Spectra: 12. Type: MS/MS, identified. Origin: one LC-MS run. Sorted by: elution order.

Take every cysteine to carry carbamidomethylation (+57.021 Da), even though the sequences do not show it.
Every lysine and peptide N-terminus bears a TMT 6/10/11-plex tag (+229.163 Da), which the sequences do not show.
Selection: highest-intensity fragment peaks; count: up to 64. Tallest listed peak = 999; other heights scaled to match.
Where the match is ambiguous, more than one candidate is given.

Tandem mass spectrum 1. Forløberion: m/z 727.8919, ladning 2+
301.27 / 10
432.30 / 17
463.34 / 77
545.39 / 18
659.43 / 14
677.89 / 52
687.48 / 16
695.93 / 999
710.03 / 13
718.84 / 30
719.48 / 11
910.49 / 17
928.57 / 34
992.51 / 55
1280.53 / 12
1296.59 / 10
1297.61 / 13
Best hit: AMINAM[Oxidation]DSK, probability 0.90
PTMs: oxidation on M6 | Calculated mass: 1453.7675 Da | Share of listed intensity explained: 16% | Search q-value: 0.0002
Annotated peaks: 463.34 y2 +SK; 301.27 b1 +A; 432.30 b2 +M; 545.39 b3 +I; 659.43 b4 +N; 992.51 b7 +AM[Oxidation]D; 718.84 parent-H2O^2+

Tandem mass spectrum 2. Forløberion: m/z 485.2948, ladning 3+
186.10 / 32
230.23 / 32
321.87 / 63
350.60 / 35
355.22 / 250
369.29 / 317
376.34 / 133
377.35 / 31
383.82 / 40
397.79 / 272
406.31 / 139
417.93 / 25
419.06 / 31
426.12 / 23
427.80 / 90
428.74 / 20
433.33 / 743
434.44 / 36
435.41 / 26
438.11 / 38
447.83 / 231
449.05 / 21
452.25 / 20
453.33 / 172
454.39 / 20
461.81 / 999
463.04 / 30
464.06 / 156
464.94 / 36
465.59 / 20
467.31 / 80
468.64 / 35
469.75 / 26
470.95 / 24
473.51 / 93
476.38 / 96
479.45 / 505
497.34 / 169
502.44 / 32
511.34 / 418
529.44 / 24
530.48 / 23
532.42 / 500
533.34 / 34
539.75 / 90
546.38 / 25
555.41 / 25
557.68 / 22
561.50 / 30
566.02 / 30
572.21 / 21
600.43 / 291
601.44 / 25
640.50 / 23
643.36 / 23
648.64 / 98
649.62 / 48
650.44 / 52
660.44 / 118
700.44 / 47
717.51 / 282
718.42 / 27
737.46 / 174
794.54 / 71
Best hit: LWAHGQVGK, probability 0.99
PTMs: only the fixed ones | Calculated mass: 1452.8607 Da | Share of listed intensity explained: 68% | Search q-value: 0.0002
Annotated peaks: 376.34 y1 +K; 433.33 y2 +G; 532.42 y3 +V; 660.44 y4 +Q; 717.51 y5 +G; 427.80 y6^2+ +H; 529.44 b2 +LW; 600.43 b3 +A; 737.46 b4 +H; 369.29 b4^2+; 794.54 b5 +G; 397.79 b5^2+; 461.81 b6^2+ +Q; 539.75 b8^2+ +VG; 511.34 b7^2+ or b2-H2O; 479.45 parent-H2O^3+; 377.35 y1 iso1; 434.44 y2 iso1; 533.34 y3 iso1; 601.44 b3 iso1; 718.42 y5 iso1

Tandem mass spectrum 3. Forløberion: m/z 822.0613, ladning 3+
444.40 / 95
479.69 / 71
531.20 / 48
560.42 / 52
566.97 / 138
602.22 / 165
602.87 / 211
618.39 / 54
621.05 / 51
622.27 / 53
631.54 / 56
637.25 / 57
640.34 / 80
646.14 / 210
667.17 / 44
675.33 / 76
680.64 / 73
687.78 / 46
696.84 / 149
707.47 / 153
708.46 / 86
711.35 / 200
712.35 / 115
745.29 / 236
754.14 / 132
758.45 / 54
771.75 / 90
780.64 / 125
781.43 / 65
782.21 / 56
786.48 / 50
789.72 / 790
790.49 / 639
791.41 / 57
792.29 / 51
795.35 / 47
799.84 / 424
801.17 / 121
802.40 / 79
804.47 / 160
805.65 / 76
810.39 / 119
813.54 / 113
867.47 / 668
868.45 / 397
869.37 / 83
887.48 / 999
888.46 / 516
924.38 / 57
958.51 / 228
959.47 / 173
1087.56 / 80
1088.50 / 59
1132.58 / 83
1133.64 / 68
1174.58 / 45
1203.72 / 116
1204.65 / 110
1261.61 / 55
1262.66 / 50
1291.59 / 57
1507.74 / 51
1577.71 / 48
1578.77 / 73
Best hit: ASTAFCPPAASSEAPDGPSSTAR, probability 0.99
PTMs: only the fixed ones | Calculated mass: 2463.1539 Da | Share of listed intensity explained: 63% | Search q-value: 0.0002
Annotated peaks: 618.39 y6; 675.33 y7 +G; 887.48 y9 +PD; 444.40 y9^2+; 958.51 y10 +A; 479.69 y10^2+; 1087.56 y11 +E; 1174.58 y12 +S; 1261.61 y13 +S; 631.54 y13^2+; 799.84 y17^2+; 560.42 b4; 707.47 b5 +F; 867.47 b6 +C; 1132.58 b9 +PPA; 566.97 b9^2+; 1203.72 b10 +A; 646.14 b11^2+ +S; 754.14 b13^2+ +SE; 1577.71 b14 +A; 789.72 b14^2+; 780.64 b14-H2O^2+; 708.46 b5 iso1; 868.45 b6 iso1; 888.46 y9 iso1; 959.47 y10 iso1; 1088.50 y11 iso1; 1133.64 b9 iso1; 1204.65 b10 iso1; 1262.66 y13 iso1

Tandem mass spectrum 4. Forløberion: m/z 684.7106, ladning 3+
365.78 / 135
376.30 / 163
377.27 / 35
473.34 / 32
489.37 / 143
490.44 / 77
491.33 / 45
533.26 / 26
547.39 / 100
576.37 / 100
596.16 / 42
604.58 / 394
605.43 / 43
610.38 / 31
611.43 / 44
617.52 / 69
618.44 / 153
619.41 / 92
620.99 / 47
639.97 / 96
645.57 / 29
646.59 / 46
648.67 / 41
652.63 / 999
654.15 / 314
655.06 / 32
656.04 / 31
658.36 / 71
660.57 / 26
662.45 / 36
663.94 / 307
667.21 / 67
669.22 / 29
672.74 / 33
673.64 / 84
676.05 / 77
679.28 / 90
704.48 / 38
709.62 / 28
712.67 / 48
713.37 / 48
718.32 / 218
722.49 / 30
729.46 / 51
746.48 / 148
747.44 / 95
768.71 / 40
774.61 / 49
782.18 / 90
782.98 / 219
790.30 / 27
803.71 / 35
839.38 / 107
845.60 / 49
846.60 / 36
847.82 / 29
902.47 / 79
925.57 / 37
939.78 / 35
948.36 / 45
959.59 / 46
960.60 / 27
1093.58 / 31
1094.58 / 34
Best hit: RDNDSYINVQEIK, probability 0.99
PTMs: only the fixed ones | Calculated mass: 2051.1053 Da | Share of listed intensity explained: 38% | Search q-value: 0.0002
Annotated peaks: 376.30 y1 +K; 489.37 y2 +I; 618.44 y3 +E; 746.48 y4 +Q; 845.60 y5 +V; 959.59 y6 +N; 365.78 b4^2+; 1093.58 b7 +SYI; 547.39 b7^2+; 604.58 b8^2+ +N; 654.15 b9^2+ +V; 718.32 b10^2+ +Q; 782.18 b11^2+ +E; 839.38 b12^2+ +I; 713.37 b4-NH3; 473.34 a2; 377.27 y1 iso1; 960.60 y6 iso1

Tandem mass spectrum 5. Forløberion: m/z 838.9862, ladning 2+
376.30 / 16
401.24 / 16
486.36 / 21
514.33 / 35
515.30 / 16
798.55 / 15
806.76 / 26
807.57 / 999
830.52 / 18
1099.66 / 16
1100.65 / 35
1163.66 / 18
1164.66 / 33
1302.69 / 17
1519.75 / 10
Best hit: GGGLPM[Oxidation]TTEVLK, probability 0.90
PTMs: oxidation on M6 | Calculated mass: 1675.9584 Da | Share of listed intensity explained: 8% | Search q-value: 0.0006
Annotated peaks: 376.30 y1 +K; 401.24 b3 +GGG; 514.33 b4 +L; 486.36 a4; 515.30 b4 iso1

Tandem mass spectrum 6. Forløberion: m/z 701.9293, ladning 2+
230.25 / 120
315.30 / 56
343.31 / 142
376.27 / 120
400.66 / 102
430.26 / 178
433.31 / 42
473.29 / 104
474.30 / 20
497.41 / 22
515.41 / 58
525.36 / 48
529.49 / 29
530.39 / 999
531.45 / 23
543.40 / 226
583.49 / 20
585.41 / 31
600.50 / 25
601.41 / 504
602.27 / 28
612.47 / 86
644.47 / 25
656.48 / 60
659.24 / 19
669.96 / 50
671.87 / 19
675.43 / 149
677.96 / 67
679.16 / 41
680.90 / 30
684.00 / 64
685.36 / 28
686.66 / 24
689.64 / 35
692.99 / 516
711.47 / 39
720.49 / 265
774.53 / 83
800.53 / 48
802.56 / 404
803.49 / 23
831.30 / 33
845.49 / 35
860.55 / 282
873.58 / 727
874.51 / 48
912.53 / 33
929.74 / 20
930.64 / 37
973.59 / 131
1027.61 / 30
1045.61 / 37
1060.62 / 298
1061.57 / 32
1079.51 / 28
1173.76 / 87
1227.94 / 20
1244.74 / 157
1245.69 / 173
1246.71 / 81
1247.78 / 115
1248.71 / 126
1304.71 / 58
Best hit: LSLCVAPGK, probability 0.99
PTMs: only the fixed ones | Calculated mass: 1401.8420 Da | Share of listed intensity explained: 69% | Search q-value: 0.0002
Annotated peaks: 376.27 y1 +K; 433.31 y2 +G; 530.39 y3 +P; 601.41 y4 +A; 860.55 y6 +CV; 973.59 y7 +L; 1060.62 y8 +S; 343.31 b1 +L; 430.26 b2 +S; 543.40 b3 +L; 802.56 b5 +CV; 873.58 b6 +A; 1027.61 b8 +PG; 583.49 y4-H2O; 525.36 b3-H2O; 685.36 b4-H2O; 315.30 a1; 515.41 a3; 675.43 a4; 774.53 a5; 845.49 a6; 692.99 parent-H2O^2+; 531.45 y3 iso1; 602.27 y4 iso1; 803.49 b5 iso1; 874.51 b6 iso1; 1061.57 y8 iso1

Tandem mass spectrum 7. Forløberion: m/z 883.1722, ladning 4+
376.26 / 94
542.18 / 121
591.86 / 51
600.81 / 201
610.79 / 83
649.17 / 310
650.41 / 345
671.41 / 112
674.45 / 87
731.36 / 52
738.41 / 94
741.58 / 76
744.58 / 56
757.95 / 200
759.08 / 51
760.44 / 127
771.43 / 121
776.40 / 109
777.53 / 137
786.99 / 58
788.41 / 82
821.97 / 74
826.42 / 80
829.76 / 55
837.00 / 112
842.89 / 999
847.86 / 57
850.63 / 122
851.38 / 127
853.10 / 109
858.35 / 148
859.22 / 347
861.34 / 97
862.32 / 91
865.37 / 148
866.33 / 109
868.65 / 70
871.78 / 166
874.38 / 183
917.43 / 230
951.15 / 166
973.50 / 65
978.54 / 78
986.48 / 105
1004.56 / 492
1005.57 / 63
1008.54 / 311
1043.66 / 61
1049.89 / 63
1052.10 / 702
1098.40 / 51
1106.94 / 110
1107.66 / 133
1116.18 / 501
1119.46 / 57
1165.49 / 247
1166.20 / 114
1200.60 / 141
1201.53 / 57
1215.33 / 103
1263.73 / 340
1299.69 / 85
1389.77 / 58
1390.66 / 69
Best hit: DISEGGESPVVQSDEEEVQVDTALATSHTDR, probability 0.90
PTMs: only the fixed ones | Calculated mass: 3528.6543 Da | Share of listed intensity explained: 55% | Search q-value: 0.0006
Annotated peaks: 821.97 y15^2+; 951.15 y17^2+ +EE; 1008.54 y18^2+ +D; 1052.10 y19^2+ +S; 1116.18 y20^2+ +Q; 744.58 y20^3+; 1165.49 y21^2+ +V; 777.53 y21^3+; 1215.33 y22^2+ +V; 1263.73 y23^2+ +P; 842.89 y23^3+; 674.45 b4; 731.36 b5 +G; 788.41 b6 +G; 917.43 b7 +E; 1004.56 b8 +S; 1200.60 b10 +PV; 1299.69 b11 +V; 650.41 b11^2+; 986.48 b8-H2O; 760.44 a6; 1005.57 b8 iso1; 1201.53 b10 iso1

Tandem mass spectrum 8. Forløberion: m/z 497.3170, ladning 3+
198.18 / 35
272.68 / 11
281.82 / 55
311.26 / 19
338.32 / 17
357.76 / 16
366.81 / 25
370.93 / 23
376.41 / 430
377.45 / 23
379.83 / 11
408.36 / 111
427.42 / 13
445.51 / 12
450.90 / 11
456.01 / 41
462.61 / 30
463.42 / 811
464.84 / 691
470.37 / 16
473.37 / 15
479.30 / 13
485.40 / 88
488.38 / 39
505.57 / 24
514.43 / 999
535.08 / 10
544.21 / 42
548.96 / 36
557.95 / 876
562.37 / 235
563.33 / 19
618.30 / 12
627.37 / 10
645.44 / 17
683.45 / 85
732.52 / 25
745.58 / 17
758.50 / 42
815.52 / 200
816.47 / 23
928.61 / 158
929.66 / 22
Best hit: LSQSLGLVSK, probability 0.99
PTMs: only the fixed ones | Calculated mass: 1488.9281 Da | Share of listed intensity explained: 90% | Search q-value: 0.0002
Annotated peaks: 376.41 y1 +K; 463.42 y2 +S; 562.37 y3 +V; 281.82 y3^2+; 732.52 y5 +GL; 366.81 y5^2+; 645.44 b4; 758.50 b5 +L; 815.52 b6 +G; 408.36 b6^2+; 928.61 b7 +L; 464.84 b7^2+; 514.43 b8^2+ +V; 557.95 b9^2+ +S; 370.93 b5-H2O^2+; 456.01 b7-H2O^2+; 505.57 b8-H2O^2+; 548.96 b9-H2O^2+; 377.45 y1 iso1; 563.33 y3 iso1; 816.47 b6 iso1; 929.66 b7 iso1

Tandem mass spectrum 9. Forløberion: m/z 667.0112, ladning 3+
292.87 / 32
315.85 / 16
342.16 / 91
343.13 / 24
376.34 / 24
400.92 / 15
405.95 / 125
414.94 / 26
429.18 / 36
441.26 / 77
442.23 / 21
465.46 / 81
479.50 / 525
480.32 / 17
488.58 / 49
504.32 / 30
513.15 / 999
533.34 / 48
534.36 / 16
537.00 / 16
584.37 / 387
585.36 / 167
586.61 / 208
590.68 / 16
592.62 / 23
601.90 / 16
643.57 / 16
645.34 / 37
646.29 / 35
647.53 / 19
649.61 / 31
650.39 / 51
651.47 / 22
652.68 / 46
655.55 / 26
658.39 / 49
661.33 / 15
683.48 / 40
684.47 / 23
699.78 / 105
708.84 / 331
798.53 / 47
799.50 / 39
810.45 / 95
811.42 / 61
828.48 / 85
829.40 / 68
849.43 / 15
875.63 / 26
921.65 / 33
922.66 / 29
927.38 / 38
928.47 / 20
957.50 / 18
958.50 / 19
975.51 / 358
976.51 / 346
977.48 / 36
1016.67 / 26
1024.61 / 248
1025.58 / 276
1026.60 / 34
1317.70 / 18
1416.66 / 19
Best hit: DMGPPTFPEDVPALQR, probability 0.90
PTMs: only the fixed ones | Calculated mass: 1998.0084 Da | Share of listed intensity explained: 59% | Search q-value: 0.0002
Annotated peaks: 584.37 y5; 292.87 y5^2+; 683.48 y6 +V; 342.16 y6^2+; 798.53 y7 +D; 1024.61 y9 +PE; 513.15 y9^2+; 586.61 y10^2+ +F; 533.34 b3 +DMG; 828.48 b6 +PPT; 975.51 b7 +F; 708.84 b11^2+; 810.45 b6-H2O; 405.95 b6-H2O^2+; 699.78 b11-H2O^2+ or b11-NH3^2+; 534.36 b3 iso1; 585.36 y5 iso1; 684.47 y6 iso1; 811.42 b6-H2O iso1

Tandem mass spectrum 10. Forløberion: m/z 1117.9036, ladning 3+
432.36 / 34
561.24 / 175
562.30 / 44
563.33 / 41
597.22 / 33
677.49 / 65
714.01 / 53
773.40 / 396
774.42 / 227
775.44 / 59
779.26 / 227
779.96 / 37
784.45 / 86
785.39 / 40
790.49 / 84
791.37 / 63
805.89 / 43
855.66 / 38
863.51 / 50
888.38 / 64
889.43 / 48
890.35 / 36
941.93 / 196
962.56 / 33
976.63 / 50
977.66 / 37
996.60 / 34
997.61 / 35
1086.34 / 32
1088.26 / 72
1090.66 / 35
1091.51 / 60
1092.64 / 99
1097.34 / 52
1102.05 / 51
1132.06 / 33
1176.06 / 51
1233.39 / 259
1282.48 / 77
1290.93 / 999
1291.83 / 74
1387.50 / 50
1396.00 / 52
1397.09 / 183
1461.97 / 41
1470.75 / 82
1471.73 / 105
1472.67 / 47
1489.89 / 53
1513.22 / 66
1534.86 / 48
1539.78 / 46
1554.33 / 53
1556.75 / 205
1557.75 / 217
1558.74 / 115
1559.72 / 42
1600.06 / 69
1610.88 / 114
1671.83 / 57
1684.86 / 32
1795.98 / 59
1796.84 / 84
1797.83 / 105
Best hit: VYANIGEDTYDIVIPVKDDPDEGEAR, probability 0.90
PTMs: only the fixed ones | Calculated mass: 3350.6924 Da | Share of listed intensity explained: 37% | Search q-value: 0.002
Annotated peaks: 432.36 y4; 561.24 y5 +E; 773.40 y7 +PD; 888.38 y8 +D; 1556.75 y12; 779.26 y12^2+; 941.93 y15^2+ +IVI; 677.49 b4; 790.49 b5 +I; 976.63 b7 +GE; 1091.51 b8 +D; 1470.75 b11 +TYD; 1795.98 b14 +IVI; 996.60 b16^2+ +PV; 1539.78 y12-NH3; 562.30 y5 iso1; 774.42 y7 iso1; 977.66 b7 iso1; 1557.75 y12 iso1

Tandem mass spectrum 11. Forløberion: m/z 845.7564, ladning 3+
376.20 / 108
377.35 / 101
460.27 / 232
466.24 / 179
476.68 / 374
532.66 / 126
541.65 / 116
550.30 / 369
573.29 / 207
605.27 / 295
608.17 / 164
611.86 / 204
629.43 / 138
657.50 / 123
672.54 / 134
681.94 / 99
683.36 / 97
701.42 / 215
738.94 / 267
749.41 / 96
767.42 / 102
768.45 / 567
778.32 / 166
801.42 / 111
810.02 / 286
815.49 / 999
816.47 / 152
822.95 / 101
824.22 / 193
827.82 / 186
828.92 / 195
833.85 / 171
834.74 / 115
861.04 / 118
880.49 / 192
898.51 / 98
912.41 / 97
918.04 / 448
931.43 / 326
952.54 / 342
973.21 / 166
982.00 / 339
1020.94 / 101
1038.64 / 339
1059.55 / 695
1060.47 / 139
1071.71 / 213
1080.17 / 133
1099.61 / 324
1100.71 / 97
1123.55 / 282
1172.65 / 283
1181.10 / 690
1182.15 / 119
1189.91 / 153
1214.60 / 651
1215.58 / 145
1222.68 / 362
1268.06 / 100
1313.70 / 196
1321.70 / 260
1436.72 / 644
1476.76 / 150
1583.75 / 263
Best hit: FVEYYQYVDFHNQLGLDR, probability 0.99
PTMs: only the fixed ones | Calculated mass: 2534.2433 Da | Share of listed intensity explained: 69% | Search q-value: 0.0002
Annotated peaks: 460.27 y4; 573.29 y5 +L; 701.42 y6 +Q; 815.49 y7 +N; 952.54 y8 +H; 1099.61 y9 +F; 550.30 y9^2+; 1214.60 y10 +D; 608.17 y10^2+; 1313.70 y11 +V; 657.50 y11^2+; 1476.76 y12 +Y; 738.94 y12^2+; 1080.17 y17^2+; 605.27 b3 +FVE; 768.45 b4 +Y; 931.43 b5 +Y; 1059.55 b6 +Q; 1222.68 b7 +Y; 1321.70 b8 +V; 1436.72 b9 +D; 1583.75 b10 +F; 861.04 b11^2+ +H; 918.04 b12^2+ +N; 982.00 b13^2+ +Q; 1038.64 b14^2+ +L; 1123.55 b16^2+ +GL; 1181.10 b17^2+ +D; 973.21 b13-H2O^2+; 816.47 y7 iso1; 1060.47 b6 iso1; 1100.71 y9 iso1; 1215.58 y10 iso1

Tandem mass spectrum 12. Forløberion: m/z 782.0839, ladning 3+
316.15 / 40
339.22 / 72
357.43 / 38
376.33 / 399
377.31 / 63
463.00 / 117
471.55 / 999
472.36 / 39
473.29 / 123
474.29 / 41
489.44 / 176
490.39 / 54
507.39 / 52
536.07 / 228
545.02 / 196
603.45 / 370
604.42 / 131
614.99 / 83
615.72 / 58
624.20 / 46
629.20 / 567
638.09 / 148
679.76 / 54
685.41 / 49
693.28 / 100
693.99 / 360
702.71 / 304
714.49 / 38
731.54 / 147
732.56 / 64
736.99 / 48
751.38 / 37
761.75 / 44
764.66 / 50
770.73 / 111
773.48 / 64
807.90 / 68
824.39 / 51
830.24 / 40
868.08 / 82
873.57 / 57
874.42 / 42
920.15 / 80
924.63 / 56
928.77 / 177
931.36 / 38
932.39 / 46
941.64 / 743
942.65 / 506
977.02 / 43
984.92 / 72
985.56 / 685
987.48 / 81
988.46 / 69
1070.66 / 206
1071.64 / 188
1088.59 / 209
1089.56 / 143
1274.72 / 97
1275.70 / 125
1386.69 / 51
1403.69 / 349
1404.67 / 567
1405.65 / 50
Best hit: GWPDSTNTWEPLQNLK, probability 0.99
PTMs: only the fixed ones | Calculated mass: 2343.2265 Da | Share of listed intensity explained: 66% | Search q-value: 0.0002
Annotated peaks: 376.33 y1 +K; 489.44 y2 +L; 603.45 y3 +N; 731.54 y4 +Q; 941.64 y6 +PL; 471.55 y6^2+; 1070.66 y7 +E; 629.20 y8^2+ +W; 473.29 b2 +GW; 685.41 b4 +PD; 873.57 b6 +ST; 987.48 b7 +N; 1088.59 b8 +T; 545.02 b8^2+; 1274.72 b9 +W; 638.09 b9^2+; 1403.69 b10 +E; 702.71 b10^2+; 928.77 b14^2+; 714.49 y4-NH3; 924.63 y6-NH3; 1386.69 b10-NH3; 693.28 b10-H2O^2+; 536.07 y7^2+ or b8-H2O^2+; 377.31 y1 iso1; 474.29 b2 iso1; 490.39 y2 iso1; 604.42 y3 iso1; 732.56 y4 iso1; 942.65 y6 iso1; 1089.56 b8 iso1

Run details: The sample was prepared from Homo sapiens. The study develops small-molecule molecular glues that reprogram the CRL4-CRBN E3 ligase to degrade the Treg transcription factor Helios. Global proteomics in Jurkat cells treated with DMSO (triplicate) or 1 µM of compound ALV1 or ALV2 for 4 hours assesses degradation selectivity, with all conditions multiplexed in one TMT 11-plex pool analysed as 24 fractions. Proteins were cut into peptides with trypsin. Acquired on Orbitrap Fusion Lumos with CID. Fragments were measured at unit resolution, so match them within 0.5 m/z.